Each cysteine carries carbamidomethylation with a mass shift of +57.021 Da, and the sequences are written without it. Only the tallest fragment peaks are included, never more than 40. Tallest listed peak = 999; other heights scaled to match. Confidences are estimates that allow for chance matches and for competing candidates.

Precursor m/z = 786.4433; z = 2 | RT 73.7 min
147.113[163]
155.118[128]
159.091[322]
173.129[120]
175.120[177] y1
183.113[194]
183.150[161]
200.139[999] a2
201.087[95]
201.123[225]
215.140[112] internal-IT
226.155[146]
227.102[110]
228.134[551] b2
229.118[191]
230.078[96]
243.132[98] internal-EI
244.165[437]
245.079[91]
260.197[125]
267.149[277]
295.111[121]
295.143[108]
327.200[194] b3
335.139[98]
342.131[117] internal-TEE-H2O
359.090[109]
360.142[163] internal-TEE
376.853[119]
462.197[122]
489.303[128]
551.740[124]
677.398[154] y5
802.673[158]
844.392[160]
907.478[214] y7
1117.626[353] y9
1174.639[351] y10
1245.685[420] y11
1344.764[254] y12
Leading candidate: NIVAGPITEEILFR - very high
Modified residues: none
Precursor error: +0.1 ppm
From protein: intramembrane prenyl-peptidase Rce1 (MMYC01_207133, A0A175VVN4)
Species: Madurella mycetomatis
Observed mass: 1570.872 Da
Residues whose order the peaks leave open: N1-I2, P6-I7, T8-E9, E10-F13

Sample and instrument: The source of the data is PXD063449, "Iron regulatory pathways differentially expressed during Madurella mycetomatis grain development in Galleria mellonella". Sample: Madurella mycetomatis. Enzyme: trypsin. The instrument was Q Exactive, and the fragmentation method was HCD.